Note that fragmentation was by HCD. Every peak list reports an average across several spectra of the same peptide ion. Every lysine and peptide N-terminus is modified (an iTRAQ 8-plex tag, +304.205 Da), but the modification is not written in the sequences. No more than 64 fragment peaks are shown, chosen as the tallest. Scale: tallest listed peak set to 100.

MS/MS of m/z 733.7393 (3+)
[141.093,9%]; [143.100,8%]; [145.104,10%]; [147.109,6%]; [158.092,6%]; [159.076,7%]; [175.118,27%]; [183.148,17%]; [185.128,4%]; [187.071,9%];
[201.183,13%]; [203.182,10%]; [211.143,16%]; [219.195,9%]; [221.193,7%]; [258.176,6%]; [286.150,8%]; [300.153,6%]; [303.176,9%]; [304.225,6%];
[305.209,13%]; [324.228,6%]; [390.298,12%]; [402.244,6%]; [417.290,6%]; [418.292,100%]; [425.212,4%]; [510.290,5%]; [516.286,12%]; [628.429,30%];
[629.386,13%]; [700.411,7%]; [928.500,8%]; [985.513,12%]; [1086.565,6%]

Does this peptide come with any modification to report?
The answer is no.

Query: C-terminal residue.
That is arginine (R).

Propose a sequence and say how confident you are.
IPIIADADTGGGNALNVQR
Confidence in the match: 99%

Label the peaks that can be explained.
* 175.118 = y1
* 303.176 = y2
* 402.244 = y3
* 516.286 = y4
* 700.411 = y6
* 928.500 = y9
* 985.513 = y10
* 1086.565 = y11
* 418.292 = b1
* 628.429 = b3
* 158.092 = y1-NH3
* 286.150 = y2-NH3
* 390.298 = a1
* 159.076 = int. TG
* 183.148 = int. PI-CO
* 185.128 = int. IA
* 187.071 = int. AD
* 211.143 = int. PI
* 300.153 = int. IAD
* 324.228 = int. PII
* 510.290 = int. PIIAD
* 305.209 = cleaved tag